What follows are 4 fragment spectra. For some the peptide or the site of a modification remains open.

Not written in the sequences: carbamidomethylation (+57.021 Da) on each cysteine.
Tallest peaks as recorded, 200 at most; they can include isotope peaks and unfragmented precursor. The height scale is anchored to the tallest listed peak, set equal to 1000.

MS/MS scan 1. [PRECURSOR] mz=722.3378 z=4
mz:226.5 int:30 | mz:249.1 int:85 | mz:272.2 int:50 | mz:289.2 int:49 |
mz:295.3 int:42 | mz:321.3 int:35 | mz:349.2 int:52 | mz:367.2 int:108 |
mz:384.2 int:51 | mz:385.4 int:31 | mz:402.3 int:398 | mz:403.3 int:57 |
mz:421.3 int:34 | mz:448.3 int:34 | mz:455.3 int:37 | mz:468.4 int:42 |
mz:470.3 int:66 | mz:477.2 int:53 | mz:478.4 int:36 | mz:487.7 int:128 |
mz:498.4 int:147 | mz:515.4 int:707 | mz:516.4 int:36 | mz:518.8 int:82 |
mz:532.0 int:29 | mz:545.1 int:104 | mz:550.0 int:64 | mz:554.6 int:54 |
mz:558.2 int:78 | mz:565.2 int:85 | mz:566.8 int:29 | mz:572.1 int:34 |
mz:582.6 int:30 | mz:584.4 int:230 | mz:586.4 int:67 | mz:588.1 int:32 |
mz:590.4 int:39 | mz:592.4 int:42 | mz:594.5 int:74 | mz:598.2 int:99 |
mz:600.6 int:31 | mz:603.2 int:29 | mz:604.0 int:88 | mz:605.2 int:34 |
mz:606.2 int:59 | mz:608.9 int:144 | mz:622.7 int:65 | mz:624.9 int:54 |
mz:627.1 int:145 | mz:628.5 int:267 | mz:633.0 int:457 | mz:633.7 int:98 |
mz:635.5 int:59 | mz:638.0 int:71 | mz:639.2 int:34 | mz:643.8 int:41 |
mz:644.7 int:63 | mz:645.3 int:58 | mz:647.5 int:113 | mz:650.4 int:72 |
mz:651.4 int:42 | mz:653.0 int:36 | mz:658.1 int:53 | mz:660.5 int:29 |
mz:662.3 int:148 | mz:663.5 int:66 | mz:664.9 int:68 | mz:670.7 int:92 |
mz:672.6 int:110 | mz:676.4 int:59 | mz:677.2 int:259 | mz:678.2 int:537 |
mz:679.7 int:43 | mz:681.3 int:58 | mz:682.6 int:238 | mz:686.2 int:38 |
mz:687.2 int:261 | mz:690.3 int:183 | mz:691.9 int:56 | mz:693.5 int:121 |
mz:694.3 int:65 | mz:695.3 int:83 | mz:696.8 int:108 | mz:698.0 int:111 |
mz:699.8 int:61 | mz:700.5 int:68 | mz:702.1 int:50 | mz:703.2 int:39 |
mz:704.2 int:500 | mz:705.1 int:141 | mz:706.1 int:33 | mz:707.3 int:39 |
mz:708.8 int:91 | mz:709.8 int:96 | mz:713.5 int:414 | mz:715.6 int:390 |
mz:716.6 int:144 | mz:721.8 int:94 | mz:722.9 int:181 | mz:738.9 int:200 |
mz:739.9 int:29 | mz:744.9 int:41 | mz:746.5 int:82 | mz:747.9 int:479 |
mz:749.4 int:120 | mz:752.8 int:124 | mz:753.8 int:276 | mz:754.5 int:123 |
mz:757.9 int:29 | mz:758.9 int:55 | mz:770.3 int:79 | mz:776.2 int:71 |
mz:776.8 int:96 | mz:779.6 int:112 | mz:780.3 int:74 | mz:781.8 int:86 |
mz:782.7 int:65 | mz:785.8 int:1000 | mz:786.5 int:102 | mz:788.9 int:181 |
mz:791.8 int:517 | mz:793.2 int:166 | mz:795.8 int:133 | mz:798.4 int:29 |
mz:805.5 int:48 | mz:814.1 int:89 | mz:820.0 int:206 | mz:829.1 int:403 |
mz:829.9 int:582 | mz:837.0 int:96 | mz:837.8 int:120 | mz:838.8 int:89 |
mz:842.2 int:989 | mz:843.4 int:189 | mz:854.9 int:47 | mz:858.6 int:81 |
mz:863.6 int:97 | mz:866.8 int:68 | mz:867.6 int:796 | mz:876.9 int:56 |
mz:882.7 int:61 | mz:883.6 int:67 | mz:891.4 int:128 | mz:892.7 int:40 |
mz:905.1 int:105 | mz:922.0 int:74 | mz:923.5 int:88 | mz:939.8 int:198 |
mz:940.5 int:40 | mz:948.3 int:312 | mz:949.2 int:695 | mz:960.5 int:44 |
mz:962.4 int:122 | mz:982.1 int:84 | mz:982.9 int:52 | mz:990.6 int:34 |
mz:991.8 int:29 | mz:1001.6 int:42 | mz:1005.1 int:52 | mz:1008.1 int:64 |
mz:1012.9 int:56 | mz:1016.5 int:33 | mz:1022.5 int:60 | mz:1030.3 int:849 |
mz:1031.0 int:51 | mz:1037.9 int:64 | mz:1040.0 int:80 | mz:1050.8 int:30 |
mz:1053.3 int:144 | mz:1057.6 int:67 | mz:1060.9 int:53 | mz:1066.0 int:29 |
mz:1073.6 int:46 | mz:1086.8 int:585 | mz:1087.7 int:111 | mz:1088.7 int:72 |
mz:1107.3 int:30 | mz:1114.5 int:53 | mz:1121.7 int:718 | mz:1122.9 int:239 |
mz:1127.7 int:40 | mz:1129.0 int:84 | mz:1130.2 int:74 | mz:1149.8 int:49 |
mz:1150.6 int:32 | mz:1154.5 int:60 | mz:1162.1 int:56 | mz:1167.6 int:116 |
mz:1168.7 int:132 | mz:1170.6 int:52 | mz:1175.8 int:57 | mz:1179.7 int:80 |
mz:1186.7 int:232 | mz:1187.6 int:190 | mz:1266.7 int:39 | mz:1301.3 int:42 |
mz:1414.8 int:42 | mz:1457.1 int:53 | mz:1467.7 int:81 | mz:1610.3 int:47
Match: CCTKPESE[Methyl]RMPCTEDYLSLILNR (confidence 0.45) or CCTKPE[Methyl]SERMPCTEDYLSLILNR (confidence 0.20) or CCTK[Methyl]PESERMPCTEDYLSLILNR (confidence 0.05) or CCTKPESERMPCTE[Methyl]DYLSLILNR (confidence 0.05) or something else (confidence 0.25)
The doubt is over which residue is modified.
Peak assignments (top candidate): y2+ +NR (289.2), y3+ +L (402.3), y4+ +I (515.4), y5+ +L (628.5), y6+ +S (715.6), b15++ (948.3), b15+++ (633.0), b16++ +Y (1030.3), b17++ +L (1086.8), b19++ +SL (1186.7), b19+++ (791.8), b20+++ +I (829.1), b22+++ +LN (905.1), y4-NH3+ (498.4), b10++ or b5+ (647.5), y3+ iso1 (403.3), y4+ iso1 (516.4), y6+ iso1 (716.6)

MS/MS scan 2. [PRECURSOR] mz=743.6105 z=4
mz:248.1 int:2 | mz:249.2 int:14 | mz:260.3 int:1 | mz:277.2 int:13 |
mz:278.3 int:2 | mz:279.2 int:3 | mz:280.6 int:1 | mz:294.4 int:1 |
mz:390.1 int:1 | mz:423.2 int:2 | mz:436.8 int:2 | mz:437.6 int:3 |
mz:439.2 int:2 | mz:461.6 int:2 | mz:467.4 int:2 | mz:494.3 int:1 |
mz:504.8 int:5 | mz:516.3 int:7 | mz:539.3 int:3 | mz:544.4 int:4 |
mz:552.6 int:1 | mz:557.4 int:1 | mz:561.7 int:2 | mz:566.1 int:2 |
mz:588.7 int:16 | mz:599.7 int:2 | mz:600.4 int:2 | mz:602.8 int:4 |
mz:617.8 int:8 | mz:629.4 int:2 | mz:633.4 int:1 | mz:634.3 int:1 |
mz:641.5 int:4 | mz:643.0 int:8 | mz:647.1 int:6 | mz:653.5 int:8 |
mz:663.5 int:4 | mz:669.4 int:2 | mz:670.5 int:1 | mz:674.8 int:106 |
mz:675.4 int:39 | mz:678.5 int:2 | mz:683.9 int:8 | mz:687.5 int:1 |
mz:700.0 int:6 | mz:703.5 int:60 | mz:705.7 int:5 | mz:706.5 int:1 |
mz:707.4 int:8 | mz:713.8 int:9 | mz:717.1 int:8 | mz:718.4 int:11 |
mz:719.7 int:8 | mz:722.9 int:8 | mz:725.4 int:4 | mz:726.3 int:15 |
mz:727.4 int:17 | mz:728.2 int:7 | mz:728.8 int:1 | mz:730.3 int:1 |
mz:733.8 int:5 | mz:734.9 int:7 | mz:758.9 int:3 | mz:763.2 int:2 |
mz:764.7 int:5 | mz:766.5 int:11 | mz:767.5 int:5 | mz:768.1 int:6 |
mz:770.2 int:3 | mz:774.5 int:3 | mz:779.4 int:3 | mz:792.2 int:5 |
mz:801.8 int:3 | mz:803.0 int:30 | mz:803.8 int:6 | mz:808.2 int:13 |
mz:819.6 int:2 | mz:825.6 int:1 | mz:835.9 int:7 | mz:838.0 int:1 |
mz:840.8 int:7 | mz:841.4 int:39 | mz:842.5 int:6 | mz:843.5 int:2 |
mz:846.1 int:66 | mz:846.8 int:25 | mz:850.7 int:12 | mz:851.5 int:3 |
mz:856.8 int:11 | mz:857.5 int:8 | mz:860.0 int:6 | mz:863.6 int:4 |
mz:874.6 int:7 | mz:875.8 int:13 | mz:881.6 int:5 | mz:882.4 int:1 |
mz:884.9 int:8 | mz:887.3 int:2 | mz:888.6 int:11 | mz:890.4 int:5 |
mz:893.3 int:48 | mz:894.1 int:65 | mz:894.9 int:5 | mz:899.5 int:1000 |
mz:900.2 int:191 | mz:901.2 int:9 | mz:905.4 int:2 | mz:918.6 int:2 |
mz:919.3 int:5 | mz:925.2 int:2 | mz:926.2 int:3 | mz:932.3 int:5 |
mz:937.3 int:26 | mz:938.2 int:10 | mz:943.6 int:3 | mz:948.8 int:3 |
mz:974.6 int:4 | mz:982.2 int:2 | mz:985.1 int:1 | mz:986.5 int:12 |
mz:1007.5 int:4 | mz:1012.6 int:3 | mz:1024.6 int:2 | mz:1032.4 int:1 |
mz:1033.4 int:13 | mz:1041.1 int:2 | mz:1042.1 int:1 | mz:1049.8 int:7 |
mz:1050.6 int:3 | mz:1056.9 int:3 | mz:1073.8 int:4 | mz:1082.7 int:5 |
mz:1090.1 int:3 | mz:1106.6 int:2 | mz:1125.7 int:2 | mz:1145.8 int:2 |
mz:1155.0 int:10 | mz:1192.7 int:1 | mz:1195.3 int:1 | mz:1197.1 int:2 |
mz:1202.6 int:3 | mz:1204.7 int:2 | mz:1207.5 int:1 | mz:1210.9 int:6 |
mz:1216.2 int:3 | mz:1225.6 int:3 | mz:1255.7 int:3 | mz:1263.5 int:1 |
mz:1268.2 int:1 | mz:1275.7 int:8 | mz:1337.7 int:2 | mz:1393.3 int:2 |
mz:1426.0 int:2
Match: YICENQDSISSKLKECCEKPLLEK (confidence 0.85) or something else (confidence 0.15)
Precursor error: -0.3 ppm
Peak assignments: y20+++ (803.0), y21+++ +E (846.1), y22-H2O+++ (893.3), b22+++ or y22+++ (899.5)

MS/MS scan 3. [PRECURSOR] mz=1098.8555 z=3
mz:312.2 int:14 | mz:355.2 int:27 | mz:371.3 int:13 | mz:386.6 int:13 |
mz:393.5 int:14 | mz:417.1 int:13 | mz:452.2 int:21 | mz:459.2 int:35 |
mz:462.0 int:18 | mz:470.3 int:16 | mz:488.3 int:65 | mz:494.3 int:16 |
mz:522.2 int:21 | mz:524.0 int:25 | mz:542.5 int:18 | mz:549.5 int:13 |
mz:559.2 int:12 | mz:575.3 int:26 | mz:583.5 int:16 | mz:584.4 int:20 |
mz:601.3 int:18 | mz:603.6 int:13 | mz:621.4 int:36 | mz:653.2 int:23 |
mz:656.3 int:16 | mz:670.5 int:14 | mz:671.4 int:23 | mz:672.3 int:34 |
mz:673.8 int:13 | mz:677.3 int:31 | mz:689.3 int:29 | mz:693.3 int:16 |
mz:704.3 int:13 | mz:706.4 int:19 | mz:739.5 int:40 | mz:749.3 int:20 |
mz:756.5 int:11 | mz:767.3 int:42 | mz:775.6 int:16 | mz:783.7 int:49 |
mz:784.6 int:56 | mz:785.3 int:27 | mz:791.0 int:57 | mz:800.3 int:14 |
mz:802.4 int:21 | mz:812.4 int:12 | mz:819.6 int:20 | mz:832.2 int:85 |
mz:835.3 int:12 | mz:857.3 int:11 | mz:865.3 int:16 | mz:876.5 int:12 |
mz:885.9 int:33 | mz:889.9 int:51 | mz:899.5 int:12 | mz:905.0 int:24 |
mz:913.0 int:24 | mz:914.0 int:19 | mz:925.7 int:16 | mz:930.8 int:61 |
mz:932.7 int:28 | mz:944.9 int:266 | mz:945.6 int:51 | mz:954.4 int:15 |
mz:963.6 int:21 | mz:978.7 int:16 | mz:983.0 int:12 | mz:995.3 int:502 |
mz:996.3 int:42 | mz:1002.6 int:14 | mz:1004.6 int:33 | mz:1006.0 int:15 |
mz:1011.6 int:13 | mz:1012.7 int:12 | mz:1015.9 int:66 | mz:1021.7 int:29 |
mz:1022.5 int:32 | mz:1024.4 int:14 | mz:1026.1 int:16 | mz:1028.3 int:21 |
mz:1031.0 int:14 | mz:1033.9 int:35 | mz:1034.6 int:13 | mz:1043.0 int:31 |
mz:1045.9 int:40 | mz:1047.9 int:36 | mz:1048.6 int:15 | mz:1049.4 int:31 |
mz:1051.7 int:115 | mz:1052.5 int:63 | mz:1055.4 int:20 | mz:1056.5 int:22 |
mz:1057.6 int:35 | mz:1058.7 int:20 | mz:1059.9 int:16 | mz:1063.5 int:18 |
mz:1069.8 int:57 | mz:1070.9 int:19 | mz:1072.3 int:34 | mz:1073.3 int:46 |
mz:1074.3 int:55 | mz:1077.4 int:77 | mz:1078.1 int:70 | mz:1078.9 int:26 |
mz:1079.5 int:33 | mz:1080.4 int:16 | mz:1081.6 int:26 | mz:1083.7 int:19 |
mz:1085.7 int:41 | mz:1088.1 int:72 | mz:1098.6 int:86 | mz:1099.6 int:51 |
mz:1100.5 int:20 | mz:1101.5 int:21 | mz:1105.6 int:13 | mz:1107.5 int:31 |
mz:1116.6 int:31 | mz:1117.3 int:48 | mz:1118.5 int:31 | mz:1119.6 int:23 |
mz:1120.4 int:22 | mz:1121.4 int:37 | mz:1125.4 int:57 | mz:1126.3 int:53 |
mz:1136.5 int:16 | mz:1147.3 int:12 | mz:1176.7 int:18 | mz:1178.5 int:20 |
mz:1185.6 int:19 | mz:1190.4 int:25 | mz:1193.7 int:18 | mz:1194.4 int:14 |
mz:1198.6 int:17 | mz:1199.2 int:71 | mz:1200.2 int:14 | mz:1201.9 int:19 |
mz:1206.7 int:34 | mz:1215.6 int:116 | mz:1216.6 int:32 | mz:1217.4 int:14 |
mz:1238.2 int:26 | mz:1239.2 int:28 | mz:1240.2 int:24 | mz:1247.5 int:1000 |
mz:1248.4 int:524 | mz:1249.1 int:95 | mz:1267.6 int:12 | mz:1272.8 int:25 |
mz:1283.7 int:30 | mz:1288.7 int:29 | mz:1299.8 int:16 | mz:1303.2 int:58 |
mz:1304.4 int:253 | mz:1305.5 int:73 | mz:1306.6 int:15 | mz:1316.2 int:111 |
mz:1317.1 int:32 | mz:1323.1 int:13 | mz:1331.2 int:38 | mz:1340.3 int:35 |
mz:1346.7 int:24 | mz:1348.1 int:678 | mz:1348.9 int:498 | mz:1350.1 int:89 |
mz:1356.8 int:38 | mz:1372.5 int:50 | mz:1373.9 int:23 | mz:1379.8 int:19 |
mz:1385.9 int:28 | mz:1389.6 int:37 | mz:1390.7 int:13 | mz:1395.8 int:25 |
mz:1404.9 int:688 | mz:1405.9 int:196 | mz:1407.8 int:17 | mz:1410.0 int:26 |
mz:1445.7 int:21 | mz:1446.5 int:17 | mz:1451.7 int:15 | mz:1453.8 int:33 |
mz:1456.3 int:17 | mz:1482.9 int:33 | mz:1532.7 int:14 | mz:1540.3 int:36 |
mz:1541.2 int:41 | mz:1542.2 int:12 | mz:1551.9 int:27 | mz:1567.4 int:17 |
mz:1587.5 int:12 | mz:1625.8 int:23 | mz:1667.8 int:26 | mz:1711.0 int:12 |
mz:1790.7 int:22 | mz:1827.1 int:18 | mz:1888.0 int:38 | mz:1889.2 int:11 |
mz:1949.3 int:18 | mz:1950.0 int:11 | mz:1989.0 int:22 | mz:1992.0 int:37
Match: unknown

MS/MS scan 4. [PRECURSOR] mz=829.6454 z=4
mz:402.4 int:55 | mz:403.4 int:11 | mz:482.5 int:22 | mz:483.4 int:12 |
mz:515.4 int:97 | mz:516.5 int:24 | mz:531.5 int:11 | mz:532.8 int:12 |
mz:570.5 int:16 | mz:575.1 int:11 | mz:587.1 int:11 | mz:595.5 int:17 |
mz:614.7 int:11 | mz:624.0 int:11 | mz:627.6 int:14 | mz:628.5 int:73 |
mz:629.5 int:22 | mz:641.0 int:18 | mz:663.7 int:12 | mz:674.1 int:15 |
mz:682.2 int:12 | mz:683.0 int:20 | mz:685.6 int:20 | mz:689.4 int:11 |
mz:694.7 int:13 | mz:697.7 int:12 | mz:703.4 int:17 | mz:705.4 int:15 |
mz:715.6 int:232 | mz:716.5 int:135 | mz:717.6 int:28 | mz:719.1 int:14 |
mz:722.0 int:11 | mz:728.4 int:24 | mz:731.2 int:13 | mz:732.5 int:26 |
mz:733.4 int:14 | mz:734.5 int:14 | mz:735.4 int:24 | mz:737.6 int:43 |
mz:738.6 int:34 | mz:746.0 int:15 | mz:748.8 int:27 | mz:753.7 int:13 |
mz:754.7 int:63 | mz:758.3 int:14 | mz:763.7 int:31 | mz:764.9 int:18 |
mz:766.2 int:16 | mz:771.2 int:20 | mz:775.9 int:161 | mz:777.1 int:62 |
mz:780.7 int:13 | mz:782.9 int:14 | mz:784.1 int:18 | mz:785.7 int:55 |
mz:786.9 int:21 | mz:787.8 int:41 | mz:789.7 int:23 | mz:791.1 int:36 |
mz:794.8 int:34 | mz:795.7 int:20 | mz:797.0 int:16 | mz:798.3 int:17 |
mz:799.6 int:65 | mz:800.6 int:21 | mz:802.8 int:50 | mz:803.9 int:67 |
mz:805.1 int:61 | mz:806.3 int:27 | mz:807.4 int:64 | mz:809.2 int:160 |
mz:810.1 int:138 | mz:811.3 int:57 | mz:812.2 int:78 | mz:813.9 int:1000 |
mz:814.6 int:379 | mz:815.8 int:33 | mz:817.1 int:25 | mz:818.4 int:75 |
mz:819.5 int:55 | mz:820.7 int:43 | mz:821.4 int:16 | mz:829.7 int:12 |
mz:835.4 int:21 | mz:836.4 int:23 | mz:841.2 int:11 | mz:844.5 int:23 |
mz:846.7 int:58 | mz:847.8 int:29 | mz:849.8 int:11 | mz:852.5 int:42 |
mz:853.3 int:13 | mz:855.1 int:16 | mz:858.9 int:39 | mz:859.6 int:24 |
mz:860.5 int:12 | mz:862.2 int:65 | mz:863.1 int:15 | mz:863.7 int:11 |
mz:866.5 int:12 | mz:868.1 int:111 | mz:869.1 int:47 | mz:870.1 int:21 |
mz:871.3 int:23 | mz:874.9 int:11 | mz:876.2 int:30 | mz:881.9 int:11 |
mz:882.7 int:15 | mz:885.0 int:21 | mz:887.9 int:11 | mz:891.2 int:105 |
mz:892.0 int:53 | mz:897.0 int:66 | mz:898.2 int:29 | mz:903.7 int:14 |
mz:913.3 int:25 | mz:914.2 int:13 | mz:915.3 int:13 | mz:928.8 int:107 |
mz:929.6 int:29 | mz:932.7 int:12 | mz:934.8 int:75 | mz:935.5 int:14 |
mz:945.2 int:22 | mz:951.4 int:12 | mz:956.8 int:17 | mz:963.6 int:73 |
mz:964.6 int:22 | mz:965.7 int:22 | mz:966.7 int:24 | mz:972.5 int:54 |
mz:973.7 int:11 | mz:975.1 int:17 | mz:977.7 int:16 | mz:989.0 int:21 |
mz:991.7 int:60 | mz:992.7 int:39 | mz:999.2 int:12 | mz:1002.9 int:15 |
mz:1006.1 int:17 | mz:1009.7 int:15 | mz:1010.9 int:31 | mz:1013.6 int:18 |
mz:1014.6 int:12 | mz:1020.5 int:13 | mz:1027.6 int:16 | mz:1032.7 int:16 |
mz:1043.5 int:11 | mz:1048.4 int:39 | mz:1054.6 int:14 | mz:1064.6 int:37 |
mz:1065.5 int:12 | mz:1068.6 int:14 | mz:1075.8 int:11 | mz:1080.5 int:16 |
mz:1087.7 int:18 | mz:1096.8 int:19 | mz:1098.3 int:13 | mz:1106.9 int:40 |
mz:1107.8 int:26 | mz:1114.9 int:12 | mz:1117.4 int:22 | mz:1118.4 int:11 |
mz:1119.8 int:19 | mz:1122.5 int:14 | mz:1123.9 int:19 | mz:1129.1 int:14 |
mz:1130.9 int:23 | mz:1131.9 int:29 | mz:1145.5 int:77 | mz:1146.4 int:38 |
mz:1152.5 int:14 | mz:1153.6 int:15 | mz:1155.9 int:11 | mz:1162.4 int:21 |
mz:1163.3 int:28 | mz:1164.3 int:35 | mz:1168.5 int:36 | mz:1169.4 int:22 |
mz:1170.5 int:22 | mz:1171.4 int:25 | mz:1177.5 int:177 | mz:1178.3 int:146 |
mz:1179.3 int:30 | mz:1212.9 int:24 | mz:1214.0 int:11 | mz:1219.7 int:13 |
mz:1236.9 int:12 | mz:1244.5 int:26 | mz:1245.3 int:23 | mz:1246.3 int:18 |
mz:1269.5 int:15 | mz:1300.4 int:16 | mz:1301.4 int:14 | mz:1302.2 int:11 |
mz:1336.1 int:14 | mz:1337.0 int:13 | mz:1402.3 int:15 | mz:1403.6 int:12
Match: unassigned

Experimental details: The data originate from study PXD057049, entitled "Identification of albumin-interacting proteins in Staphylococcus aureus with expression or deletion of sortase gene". Species: Staphylococcus aureus. Sample details: genotype: wild type; treatment: albumin bait; extract: albumin pull-down. Proteins were proteolysed with trypsin. Spectra were recorded on LTQ Orbitrap Elite using CID fragmentation. Fragment tolerance: 0.5 m/z.